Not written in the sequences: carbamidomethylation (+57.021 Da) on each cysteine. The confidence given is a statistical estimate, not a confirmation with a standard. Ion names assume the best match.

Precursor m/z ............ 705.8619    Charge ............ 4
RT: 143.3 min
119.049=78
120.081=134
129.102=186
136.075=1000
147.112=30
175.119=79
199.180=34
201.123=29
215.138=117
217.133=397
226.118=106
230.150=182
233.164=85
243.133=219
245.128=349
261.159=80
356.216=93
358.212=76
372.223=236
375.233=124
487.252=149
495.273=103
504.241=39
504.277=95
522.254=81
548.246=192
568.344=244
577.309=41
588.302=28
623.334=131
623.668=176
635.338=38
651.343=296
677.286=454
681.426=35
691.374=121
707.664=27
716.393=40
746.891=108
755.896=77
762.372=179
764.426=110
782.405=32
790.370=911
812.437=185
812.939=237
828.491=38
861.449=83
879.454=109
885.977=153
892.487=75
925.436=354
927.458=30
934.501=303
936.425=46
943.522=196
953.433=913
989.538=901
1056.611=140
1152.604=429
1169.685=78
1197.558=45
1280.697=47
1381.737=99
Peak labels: 175.119 [y1], 375.233 [y3], 504.277 [y4], 651.343 [y5], 764.426 [y6], 892.487 [y7], 989.538 [y8], 495.273 [y8++], 1152.604 [y9], 1280.697 [y10], 1381.737 [y11], 691.374 [y11++], 755.896 [y12++], 812.437 [y13++], 885.977 [y14++], 934.501 [y15++], 623.334 [y15+++], 548.246 [b4], 677.286 [b5], 790.370 [b6], 953.433 [b7], 1197.558 [b9], 487.252 [y4-NH3], 746.891 [y12-H2O++], 762.372 [a6], 925.436 [a7], 201.123 [int SI], 215.138 [int EL-CO], 217.133 [int PF-CO], 226.118 [int PQ], 230.150 [int TK], 233.164 [int FI-CO], 243.133 [int EL], 245.128 [int PF], 261.159 [int FI], 358.212 [int PFI], 522.254 [int ETKY], 588.302 [int PFIET], 716.393 [int PFIETK], 120.081 [imm F], 136.075 [imm Y], 623.668 [y15+++ M+1], 812.939 [y13++ M+1]
Best candidate: RFEDELYPFIETKYPQIFESIR (secure)
Modifications: none
Chemical formula: C133H194N30O38
Calculated monoisotopic mass: 2819.4170 Da
Precursor error: +0.5 ppm
Matched intensity: 84%
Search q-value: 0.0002
Protein match: ATP synthase subunit alpha (atpA, B9L7Y5)
Precursor neutral mass: 2819.418 Da
Order not fixed by the main ion series: R1-D4, S20-I21

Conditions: Sample from Nautilia sp. PV-1. Recorded for this sample: strain: PV-1; material: cells; genome: NZ_CP026530. Peptides were produced with trypsin as the protease. Instrument = Q Exactive HF.